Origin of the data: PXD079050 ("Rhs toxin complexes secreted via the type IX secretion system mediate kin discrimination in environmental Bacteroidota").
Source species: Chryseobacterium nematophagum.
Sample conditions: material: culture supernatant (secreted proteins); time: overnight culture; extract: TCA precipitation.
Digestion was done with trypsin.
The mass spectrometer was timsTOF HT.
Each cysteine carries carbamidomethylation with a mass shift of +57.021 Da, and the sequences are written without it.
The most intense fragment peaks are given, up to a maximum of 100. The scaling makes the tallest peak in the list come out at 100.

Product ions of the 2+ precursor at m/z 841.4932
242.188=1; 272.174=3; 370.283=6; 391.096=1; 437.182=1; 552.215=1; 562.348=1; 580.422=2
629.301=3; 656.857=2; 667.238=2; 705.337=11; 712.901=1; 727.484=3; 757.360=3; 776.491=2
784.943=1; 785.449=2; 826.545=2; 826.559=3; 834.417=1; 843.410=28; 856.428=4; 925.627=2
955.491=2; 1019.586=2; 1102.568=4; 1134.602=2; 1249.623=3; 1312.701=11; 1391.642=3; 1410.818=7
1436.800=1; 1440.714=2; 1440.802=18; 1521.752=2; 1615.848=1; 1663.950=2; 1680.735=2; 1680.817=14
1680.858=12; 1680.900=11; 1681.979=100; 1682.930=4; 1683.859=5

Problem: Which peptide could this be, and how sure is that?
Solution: IKKPLFVVQGANDPR - very strong, 99%

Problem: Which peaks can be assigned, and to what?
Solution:
mz,ion
272.174,y2+
629.301,y6+
757.360,y7+
856.428,y8+
955.491,y9+
1102.568,y10+
1312.701,y12+
656.857,y12++
1440.802,y13+
784.943,y14++
242.188,b2+
370.283,b3+
580.422,b5+
727.484,b6+
826.559,b7+
925.627,b8+
1410.818,b13+
1681.979,precursor+
785.449,y14++ isotope

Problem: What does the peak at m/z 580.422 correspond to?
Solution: The peak at m/z 580.422 is assigned to b5+, which represents the first 5 residues (IKKPL), charge 1+.